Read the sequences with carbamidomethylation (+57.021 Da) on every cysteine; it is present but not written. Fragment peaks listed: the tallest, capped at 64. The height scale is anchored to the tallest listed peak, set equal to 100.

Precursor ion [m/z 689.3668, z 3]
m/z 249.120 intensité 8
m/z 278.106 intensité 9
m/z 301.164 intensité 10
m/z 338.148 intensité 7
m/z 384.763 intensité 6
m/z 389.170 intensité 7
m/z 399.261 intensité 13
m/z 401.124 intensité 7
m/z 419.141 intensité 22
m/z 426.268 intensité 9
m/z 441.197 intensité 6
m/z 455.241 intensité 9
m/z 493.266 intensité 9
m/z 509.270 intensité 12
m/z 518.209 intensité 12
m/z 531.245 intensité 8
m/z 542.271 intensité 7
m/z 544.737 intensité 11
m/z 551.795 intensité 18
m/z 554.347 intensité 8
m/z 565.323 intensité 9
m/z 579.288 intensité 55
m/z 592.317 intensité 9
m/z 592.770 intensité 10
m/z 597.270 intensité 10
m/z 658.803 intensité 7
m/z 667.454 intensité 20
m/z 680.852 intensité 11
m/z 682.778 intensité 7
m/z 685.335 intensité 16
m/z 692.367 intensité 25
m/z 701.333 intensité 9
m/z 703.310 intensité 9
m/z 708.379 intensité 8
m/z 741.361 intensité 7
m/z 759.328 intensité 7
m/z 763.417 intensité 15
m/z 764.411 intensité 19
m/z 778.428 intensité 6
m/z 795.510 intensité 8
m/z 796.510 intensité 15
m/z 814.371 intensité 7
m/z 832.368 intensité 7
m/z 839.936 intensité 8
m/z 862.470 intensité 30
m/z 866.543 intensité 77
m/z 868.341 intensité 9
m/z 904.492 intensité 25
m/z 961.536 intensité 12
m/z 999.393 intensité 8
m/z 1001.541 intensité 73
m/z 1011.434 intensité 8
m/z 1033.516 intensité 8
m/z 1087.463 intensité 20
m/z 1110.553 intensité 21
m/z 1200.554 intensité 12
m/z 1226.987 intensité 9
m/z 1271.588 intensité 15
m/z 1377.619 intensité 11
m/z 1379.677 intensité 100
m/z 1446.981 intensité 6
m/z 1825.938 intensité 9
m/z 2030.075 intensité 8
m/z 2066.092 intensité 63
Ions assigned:
  455.241 y4
  685.335 y6
  814.371 y7
  1087.463 y10
  1200.554 y11
  1271.588 y12
  667.454 b6
  795.510 b7
  866.543 b8
  839.936 y16-H2O++
  2066.092 p
Peptide call: KLQLALQALGSEEETNHGK (90%)
Modified residues: none | Formula: C88H148N26O31 | Calculated mass: 2065.0804 Da | Error: -0.9 ppm | Backbone bonds with an ion: 7 of 18 | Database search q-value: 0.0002 | Source protein: Liprin-beta-1 (PPFIBP1, Q86W92) | Protein positions: 700-718 | Organism: Homo sapiens | Residues whose order the peaks leave open: K1-L6, G10-E12, E14-T15, N16-K19

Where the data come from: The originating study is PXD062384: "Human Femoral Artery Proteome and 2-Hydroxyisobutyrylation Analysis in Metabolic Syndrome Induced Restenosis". Taxonomy: Homo sapiens. Cleavage enzyme: trypsin. The instrument used was timsTOF Pro. The peak lists were processed by MaxQuant, which moves fragments of known charge to their 1+ m/z.